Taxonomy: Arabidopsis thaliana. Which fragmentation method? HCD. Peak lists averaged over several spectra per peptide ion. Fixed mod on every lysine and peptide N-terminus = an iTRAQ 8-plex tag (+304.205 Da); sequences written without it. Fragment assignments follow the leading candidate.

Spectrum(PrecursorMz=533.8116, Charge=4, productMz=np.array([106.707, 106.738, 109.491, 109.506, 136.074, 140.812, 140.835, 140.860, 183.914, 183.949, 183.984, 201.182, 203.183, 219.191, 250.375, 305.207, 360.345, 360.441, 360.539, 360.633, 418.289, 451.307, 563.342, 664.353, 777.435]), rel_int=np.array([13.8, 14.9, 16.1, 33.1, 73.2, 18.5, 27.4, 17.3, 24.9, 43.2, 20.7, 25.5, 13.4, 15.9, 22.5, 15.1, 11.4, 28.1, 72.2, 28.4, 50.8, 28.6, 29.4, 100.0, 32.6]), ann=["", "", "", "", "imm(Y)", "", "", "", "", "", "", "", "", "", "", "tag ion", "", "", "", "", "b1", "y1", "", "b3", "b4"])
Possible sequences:
1. LMDIIINSLYSNK	90%
Backbone bonds with an ion: 4 of 12; From protein: Endoplasmin homolog (HSP90-7, Q9STX5); Position in protein: 88-100; Organism: Arabidopsis thaliana; Residues whose order the peaks leave open: M2-D3, I5-N12